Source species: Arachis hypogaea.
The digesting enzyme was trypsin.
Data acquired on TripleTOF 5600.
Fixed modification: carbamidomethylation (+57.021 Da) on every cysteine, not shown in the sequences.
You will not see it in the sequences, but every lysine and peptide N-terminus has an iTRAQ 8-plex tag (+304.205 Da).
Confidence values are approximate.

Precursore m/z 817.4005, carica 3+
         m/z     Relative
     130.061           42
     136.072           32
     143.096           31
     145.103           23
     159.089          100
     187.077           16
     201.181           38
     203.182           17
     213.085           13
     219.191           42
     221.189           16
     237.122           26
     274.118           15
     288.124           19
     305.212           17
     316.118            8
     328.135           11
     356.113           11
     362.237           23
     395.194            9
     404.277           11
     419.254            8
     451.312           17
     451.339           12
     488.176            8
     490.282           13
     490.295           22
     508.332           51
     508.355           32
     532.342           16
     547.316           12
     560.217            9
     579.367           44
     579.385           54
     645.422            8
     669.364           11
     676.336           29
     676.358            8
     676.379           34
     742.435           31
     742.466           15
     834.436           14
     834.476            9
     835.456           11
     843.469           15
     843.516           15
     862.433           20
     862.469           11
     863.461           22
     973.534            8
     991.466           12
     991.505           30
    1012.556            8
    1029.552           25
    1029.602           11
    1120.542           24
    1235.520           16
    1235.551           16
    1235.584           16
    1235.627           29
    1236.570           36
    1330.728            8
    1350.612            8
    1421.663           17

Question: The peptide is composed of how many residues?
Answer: 16 residues long.

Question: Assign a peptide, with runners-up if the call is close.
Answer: GQGEWEEDWGETYAGK
Match probability: 99%
Also possible: none

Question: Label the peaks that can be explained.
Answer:
451.312: y1
508.332: y2
579.385: y3
742.435: y4
1029.552: y7
362.237: b1
490.295: b2
547.316: b3
676.358: b4
862.433: b5
991.466: b6
1120.542: b7
1235.551: b8
488.176: EDWG internal
159.089: Imm-W
305.212: cleaved tag

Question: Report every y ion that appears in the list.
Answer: y1, y2, y3, y4 and y7.

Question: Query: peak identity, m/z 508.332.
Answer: Identity of m/z 508.332: y2 - the last 2 residues (GK), charge 1+.

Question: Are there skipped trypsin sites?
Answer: Missed cleavages: none.